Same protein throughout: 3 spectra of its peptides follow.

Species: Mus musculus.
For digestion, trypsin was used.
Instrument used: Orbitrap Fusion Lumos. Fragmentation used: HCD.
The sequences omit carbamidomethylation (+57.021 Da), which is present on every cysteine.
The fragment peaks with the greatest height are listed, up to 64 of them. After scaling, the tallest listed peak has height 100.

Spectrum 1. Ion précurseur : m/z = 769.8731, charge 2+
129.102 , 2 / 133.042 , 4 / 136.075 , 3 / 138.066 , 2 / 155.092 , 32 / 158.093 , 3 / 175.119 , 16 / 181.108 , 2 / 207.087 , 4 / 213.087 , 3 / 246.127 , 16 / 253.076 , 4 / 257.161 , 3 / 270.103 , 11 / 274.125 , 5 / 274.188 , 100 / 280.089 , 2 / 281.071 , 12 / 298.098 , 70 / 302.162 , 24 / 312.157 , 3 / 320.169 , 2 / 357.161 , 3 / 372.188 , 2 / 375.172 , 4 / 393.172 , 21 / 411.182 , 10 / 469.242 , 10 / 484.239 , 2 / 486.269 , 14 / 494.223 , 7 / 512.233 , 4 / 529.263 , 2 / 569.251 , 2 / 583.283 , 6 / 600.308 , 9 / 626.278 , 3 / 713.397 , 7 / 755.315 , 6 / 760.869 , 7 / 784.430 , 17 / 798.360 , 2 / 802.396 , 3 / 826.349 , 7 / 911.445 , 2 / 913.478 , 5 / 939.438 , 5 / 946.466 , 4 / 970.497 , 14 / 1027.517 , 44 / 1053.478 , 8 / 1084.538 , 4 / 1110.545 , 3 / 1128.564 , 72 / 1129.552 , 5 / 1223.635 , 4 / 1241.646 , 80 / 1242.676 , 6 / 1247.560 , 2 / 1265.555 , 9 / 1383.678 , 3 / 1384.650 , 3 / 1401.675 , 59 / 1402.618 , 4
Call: HCLTGGEALNPDVR, probability 0.99
Fragment ions:
- imm(C(cam)), 133.042
- y1-NH3, 158.093
- y1, 175.119
- internal PD, 213.087
- y2-NH3, 257.161
- a2, 270.103
- y2, 274.188
- b2-H2O, 280.089
- b2, 298.098
- internal PDV, 312.157
- internal CLT-H2O, 357.161
- y3-NH3, 372.188
- internal CLT, 375.172
- b3-H2O, 393.172
- b3, 411.182
- y4-NH3, 469.242
- y4, 486.269
- b4-H2O, 494.223
- b4, 512.233
- b5, 569.251
- y5-NH3, 583.283
- y5, 600.308
- b6, 626.278
- y6, 713.397
- b7, 755.315
- precursor-H2O²⁺, 760.869
- y7, 784.430
- a8, 798.360
- b8, 826.349
- a9, 911.445
- y8, 913.478
- b9, 939.438
- y9, 970.497
- y10, 1027.517
- b10, 1053.478
- y11-H2O, 1110.545
- y11, 1128.564
- y12-H2O, 1223.635
- y12, 1241.646
- b12-H2O, 1247.560
- b12, 1265.555
- y13-H2O, 1383.678
- y13-NH3, 1384.650
- y13, 1401.675

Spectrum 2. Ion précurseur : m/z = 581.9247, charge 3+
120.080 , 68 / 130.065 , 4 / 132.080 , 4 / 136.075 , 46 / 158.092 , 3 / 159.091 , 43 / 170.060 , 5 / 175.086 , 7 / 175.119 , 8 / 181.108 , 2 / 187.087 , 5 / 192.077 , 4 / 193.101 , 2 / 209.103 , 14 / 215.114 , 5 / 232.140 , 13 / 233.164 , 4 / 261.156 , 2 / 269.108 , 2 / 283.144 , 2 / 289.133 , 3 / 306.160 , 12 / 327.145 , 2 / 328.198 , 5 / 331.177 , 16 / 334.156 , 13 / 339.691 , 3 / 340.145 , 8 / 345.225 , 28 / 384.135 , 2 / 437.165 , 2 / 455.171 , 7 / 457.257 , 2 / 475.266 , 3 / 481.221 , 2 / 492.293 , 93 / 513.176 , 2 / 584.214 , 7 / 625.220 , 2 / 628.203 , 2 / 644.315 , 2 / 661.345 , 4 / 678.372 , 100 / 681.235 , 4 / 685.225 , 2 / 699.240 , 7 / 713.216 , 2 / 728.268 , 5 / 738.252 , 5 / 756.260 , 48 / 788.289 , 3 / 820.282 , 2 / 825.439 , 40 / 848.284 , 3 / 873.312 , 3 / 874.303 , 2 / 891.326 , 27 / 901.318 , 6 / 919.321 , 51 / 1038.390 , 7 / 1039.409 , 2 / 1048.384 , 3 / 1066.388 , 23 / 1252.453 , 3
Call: AHMDEDGYFWFLGR, probability 0.99
Fragment ions:
- imm(F), 120.080
- imm(Y), 136.075
- y1-NH3, 158.092
- imm(W), 159.091
- y1, 175.119
- a2, 181.108
- b2, 209.103
- y2-NH3, 215.114
- y2, 232.140
- internal HM, 269.108
- internal FW-CO, 306.160
- y3-NH3, 328.198
- y5-NH3²⁺, 331.177
- internal FW, 334.156
- y5²⁺, 339.691
- b3, 340.145
- y3, 345.225
- internal HMD, 384.135
- b4, 455.171
- y4-NH3, 475.266
- internal FWF, 481.221
- y4, 492.293
- internal HMDE, 513.176
- b5, 584.214
- y5-NH3, 661.345
- y5, 678.372
- b6-H2O, 681.235
- b6, 699.240
- a7, 728.268
- b7-H2O, 738.252
- b7, 756.260
- y6, 825.439
- a8, 891.326
- b8-H2O, 901.318
- b8, 919.321
- b9-H2O, 1048.384
- b9, 1066.388

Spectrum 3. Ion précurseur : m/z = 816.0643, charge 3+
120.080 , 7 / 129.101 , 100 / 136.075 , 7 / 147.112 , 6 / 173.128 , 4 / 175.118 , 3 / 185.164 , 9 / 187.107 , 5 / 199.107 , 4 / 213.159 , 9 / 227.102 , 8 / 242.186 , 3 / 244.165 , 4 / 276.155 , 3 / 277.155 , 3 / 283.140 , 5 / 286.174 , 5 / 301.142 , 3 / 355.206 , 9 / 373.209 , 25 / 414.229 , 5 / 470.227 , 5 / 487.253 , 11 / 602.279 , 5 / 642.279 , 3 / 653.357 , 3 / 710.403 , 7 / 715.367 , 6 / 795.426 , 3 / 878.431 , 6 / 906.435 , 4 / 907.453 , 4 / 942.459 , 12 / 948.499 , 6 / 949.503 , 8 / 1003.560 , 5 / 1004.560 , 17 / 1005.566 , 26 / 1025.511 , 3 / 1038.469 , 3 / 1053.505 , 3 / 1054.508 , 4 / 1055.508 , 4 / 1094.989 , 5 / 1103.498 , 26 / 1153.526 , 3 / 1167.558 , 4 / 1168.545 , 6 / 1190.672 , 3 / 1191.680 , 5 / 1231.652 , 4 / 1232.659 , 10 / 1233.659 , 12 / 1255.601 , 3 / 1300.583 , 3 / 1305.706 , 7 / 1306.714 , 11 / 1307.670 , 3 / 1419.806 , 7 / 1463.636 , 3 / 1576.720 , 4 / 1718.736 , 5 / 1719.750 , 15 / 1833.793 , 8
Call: IKPTRPFCFFNCYLDNPEK, probability 0.99
Fragment ions:
- imm(F), 120.080
- y1-H2O, 129.101
- imm(Y), 136.075
- y1, 147.112
- y3²⁺, 187.107
- b2, 242.186
- y2, 276.155
- y3, 373.209
- y4-NH3, 470.227
- y4, 487.253
- y5, 602.279
- y6, 715.367
- y7, 878.431
- y8, 1038.469
- y14-NH3, 1833.793

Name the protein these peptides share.
Acyl-coenzyme A synthetase ACSM5, mitochondrial (Acsm5, Q8BGA8).

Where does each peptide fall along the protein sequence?
HCLTGGEALNPDVR (341-354), IKPTRPFCFFNCYLDNPEK (422-440), AHMDEDGYFWFLGR (456-469).

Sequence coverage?
Sequence coverage: 47/578 residues, 8%.